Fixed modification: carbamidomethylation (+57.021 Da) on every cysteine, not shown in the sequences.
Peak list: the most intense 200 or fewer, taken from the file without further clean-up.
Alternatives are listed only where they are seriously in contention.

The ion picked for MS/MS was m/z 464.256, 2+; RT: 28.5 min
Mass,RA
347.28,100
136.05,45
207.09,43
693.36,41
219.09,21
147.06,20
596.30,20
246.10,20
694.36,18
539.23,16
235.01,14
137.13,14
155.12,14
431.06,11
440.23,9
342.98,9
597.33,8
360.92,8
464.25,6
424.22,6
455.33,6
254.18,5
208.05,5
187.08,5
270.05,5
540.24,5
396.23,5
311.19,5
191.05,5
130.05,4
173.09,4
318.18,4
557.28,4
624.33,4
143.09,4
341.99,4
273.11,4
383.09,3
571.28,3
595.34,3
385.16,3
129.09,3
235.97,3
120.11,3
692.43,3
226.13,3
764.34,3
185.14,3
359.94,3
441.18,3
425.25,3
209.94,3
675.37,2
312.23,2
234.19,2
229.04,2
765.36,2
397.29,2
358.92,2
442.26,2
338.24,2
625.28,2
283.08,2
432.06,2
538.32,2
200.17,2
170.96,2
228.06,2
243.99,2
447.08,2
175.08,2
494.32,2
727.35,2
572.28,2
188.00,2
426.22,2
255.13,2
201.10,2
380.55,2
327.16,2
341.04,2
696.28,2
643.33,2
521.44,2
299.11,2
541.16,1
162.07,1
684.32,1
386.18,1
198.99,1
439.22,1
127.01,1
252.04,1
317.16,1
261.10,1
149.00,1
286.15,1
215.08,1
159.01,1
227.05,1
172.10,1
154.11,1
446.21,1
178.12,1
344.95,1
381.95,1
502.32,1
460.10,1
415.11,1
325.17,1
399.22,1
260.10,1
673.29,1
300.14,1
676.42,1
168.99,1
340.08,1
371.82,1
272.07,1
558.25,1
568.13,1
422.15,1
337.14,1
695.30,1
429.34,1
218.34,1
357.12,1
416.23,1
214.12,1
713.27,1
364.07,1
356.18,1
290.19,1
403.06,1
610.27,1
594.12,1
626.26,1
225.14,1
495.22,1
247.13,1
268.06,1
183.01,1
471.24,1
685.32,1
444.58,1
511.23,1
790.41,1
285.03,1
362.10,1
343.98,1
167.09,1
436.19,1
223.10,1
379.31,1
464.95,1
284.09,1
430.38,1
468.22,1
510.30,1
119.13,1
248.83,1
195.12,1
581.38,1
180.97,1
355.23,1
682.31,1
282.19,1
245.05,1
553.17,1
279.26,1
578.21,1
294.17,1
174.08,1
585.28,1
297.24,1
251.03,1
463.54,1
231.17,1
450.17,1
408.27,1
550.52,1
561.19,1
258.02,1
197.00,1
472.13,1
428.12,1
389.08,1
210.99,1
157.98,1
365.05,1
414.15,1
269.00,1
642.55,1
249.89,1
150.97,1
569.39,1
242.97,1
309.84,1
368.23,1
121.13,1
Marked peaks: y1 155.12, y4 440.23, y5 539.23, y6 596.30, y7 693.36, y7++ 347.28, y8 764.34, b2 235.01, y7-H2O 675.37, a2 207.09, y4 isotope 441.18, y5 isotope 540.24, y6 isotope 597.33, y7-H2O isotope 676.42, y7 isotope 694.36
ID: YAPGVGIDK(+8.01) 99%
Molecular formula: C36[13C]6H66N8[15N]2O13
Calculated monoisotopic mass: 926.4953 Da
Intensity explained: 41%
Protein's organism: Saccharomyces cerevisiae
Observed mass: 926.497 Da
Residues the ladder does not order: G6-D8

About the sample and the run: The biological source of the sample is Saccharomyces cerevisiae. The study asks whether the conserved aspartic protease Ddi1 helps repair DNA-protein crosslinks in budding yeast. Chromatin from yeast lacking WSS1 and DDI1, complemented with either wild-type DDI1 or the protease-dead ddi1-D220A and treated with hydroxyurea, was compared by SILAC proteomics. Sample details: material: chromatin fraction. Digestion of the proteins employed trypsin. MS/MS on Orbitrap Fusion, fragmentation by HCD. Fragment tolerance: 0.5 m/z.